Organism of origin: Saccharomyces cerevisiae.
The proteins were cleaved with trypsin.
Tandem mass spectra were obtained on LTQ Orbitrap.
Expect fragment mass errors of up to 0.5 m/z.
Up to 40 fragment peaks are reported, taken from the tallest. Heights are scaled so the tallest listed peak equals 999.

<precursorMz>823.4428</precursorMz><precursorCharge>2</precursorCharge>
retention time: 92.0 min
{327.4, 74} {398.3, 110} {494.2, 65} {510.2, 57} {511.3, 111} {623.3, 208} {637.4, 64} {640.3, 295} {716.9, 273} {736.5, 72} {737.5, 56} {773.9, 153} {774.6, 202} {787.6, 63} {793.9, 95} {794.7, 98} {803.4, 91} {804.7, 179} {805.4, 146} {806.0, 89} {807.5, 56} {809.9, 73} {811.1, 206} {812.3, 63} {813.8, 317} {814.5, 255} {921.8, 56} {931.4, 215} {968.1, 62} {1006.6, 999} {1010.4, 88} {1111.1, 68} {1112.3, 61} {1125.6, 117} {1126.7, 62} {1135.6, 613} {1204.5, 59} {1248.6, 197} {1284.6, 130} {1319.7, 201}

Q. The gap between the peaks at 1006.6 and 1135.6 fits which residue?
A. The residue mass of glutamate (E) is 129.0, which matches the gap of 129.0.

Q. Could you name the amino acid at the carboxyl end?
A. K = lysine.

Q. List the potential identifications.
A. NVIAIEPGEFTINTK
Match confidence: 0.99
Other contenders: none

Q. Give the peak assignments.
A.
1006.6: y9
1135.6: y10
1248.6: y11
1319.7: y12
716.9: y13++
327.4: b3
398.3: b4
511.3: b5
640.3: b6
794.7: b8
1284.6: b12
494.2: b5-NH3
623.3: b6-NH3

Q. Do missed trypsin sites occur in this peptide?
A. No site was missed.

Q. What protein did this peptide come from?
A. Topoisomerase 1-associated factor 1 (TOF1, P53840), residues 211 to 225.

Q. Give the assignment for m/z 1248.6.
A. m/z 1248.6, ion y11, the last 11 residues (IEPGEFTINTK), charge 1+.

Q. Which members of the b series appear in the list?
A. b3, b4, b5, b6, b8 and b12.